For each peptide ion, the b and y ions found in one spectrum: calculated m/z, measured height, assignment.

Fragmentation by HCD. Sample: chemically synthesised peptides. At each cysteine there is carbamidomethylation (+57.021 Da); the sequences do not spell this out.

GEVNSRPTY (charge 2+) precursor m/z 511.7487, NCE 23
182.081 17 y1
187.071 73 b2
283.129 2 y2
286.140 34 b3
369.182 2 y6^2+
370.688 2 b7^2+
380.182 34 y3
400.183 8 b4
418.717 84 y7^2+
421.212 7 b8^2+
483.238 3 y8^2+
487.215 4 b5
536.283 14 y4
623.315 41 y5
643.316 30 b6
737.358 100 y6
836.426 46 y7
841.416 10 b8

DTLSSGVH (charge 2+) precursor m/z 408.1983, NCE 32
156.077 100 y1
217.082 19 b2
255.145 8 y2
312.167 12 y3
399.199 21 y4
486.231 50 y5
599.315 21 y6

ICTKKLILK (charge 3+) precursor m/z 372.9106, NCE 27
147.113 14 y1
260.197 11 y2
274.122 4 b2
307.734 1 y5^2+
316.183 1 b5^2+
371.781 2 y6^2+
372.725 4 b6^2+
422.305 18 y7^2+
429.267 4 b7^2+
485.810 1 b8^2+
486.365 7 y4
502.320 100 y8^2+
614.460 6 y5
631.360 7 b5
742.555 3 y6
744.444 8 b6
857.528 8 b7

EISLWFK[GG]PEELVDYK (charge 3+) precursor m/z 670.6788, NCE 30
147.113 4 y1
243.134 12 b2
310.176 22 y2
330.166 4 b3
443.250 4 b4
496.750 27 y8^2+
524.271 9 y4
617.819 24 y9^2+
629.329 3 b5
637.356 8 y5
691.354 17 y10^2+
766.398 10 y6
776.398 11 b6
784.393 21 y11^2+
840.935 2 y12^2+
884.451 7 y13^2+
895.441 7 y7
992.494 100 y8
1018.536 2 b7
1234.631 9 y9
1381.700 4 y10